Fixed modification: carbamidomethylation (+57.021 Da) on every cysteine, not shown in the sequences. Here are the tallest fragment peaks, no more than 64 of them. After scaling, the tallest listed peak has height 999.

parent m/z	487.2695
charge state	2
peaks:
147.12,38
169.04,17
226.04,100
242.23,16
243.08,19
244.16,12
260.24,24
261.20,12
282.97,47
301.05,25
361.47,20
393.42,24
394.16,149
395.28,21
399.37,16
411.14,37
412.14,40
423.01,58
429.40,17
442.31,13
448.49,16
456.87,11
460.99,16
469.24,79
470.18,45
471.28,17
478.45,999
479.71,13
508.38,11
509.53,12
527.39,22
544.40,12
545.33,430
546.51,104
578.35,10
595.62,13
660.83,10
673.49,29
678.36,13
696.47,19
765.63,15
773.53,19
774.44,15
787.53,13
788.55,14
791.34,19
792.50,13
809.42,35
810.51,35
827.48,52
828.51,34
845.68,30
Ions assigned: y1 +K 147.12, y2 +L 260.24, y3 +T 361.47, y5 +PS 545.33, y6 +K 673.49, y7²⁺ +N 394.16, y8²⁺ +G 423.01, b3 +EGN 301.05, y5-H2O 527.39, b4-H2O 411.14, b4-NH3 412.14, b8-H2O 809.42, b8-NH3 810.51, precursor-H2O²⁺ 478.45, y5 13C 546.51
Top hit: EGNKPSTLK
Conf.: almost certain
Elemental formula: C41H72N12O15
Theoretical neutral mass: 972.5240 Da
Bond coverage: 7 of 8
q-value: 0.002
Protein: PDZ domain-containing protein 8 (Pdzd8, B9EJ80)
Observed mass: 972.524 Da
Order not shown by the fragments: P5-S6

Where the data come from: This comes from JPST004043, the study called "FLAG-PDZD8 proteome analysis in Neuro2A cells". Sample species: Mus musculus. Conditions of this sample: strain: Neuro2A; material: anti-FLAG immunoprecipitate from whole cell extract; extract: anti-FLAG affinity purification, SDS-PAGE. The proteins underwent trypsin digestion. MS used: LTQ Orbitrap. The fragment scans are low resolution (about ±0.5 m/z).